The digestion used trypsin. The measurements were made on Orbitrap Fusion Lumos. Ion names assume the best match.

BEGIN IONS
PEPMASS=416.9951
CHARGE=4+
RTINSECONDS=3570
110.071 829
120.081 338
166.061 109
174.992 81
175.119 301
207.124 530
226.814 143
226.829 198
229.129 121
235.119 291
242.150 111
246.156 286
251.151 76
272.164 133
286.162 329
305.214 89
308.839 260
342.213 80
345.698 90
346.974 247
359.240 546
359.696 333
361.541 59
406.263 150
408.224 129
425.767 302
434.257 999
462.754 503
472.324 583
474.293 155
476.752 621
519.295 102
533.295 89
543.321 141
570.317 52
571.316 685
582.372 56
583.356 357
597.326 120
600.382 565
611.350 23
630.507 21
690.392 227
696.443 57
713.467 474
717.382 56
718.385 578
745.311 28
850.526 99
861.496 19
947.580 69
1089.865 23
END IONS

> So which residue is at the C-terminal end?
R, that is, arginine.

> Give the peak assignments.
110.07 -> imm H | 120.08 -> imm F | 175.12 -> y1 | 207.12 -> int PH-CO | 229.13 -> y2-NH3 | 235.12 -> int PH | 242.15 -> int LQ | 246.16 -> y2 | 251.15 -> int HL | 286.16 -> b2++ | 305.21 -> intact tag | 342.21 -> y3-NH3 | 359.24 -> y3 | 359.70 -> b3++ | 406.26 -> a1 | 408.22 -> b4++ | 425.77 -> y7++ | 434.26 -> b1 | 472.32 -> y4 | 474.29 -> y8++ | 476.75 -> b5++ | 533.30 -> b6++ | 543.32 -> a2 | 571.32 -> b2 | 583.36 -> y5-NH3 | 597.33 -> b7++ | 600.38 -> y5 | 690.39 -> a3 | 696.44 -> y6-NH3 | 713.47 -> y6 | 718.39 -> b3 | 850.53 -> y7 | 947.58 -> y8

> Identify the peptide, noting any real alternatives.
(+304.21)-EHFPHLQIIAR
Match probability: 99%
Close rivals: none